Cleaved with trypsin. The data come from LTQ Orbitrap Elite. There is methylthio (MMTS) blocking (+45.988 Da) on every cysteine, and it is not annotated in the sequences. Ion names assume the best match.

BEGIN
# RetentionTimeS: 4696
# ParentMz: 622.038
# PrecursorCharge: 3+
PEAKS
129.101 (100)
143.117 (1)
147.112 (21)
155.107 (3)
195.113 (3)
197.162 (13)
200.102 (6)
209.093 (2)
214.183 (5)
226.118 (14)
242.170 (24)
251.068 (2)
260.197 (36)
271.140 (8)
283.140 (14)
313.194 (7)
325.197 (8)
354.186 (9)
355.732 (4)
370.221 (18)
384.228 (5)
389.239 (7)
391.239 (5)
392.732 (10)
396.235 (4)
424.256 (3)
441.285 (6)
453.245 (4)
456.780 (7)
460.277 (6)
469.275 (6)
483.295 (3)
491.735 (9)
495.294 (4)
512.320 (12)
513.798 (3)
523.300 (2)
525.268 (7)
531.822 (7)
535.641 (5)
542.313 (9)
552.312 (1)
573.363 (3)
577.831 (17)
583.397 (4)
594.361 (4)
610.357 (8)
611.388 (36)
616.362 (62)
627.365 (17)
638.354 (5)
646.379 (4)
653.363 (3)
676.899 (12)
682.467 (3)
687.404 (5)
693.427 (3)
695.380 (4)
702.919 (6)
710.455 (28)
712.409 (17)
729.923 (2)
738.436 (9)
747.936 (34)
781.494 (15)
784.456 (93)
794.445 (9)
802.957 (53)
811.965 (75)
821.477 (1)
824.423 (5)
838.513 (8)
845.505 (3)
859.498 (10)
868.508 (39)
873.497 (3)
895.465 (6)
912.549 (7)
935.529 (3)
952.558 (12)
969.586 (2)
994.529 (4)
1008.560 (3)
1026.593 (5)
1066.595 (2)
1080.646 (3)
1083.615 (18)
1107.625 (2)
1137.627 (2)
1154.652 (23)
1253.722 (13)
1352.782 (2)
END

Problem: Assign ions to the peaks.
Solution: 129.10 y1-H2O | 784.46 y7 | 811.97 y16++ | 616.36 p-NH3+++ | 802.96 b16++ | 868.51 y17++ | 260.20 y2 | 611.39 b6 | 747.94 y15++ | 710.46 b7 | 1154.65 y11 | 147.11 y1 | 1083.62 y10 | 627.37 y12++ | 577.83 y11++ | 781.49 b8 | 1253.72 y12 | 676.90 y13++ | 512.32 b5 | 952.56 b10 | 392.73 y7++ | 859.50 b17++ | 794.45 b16-NH3++ | 542.31 y10++ | 738.44 b15++ | 271.14 QAA internal | 838.51 b9 | 525.27 PNLAE internal | 456.78 y8++ | 531.82 b11-H2O++ | 389.24 y3 | 912.55 y8 | 200.10 QA internal | 441.29 b4 | 460.28 y4 | 702.92 b14++ | 1026.59 y9 | 638.35 PNLAEL internal | 687.40 y6 | 646.38 b13++ | 355.73 b7++ | 594.36 b6-NH3 | 495.29 b5-NH3 | 513.80 y9++ | 1080.65 b11 | 573.36 y5 | 935.53 b10-NH3 | 424.26 b4-NH3 | 693.43 b7-NH3 | 1352.78 y13 | 729.92 b15-NH3++ | 1066.60 y10-NH3 | 1137.63 y11-NH3

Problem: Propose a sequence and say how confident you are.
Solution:
1. KIQAAVVAGNKPNLAELK, probability 0.99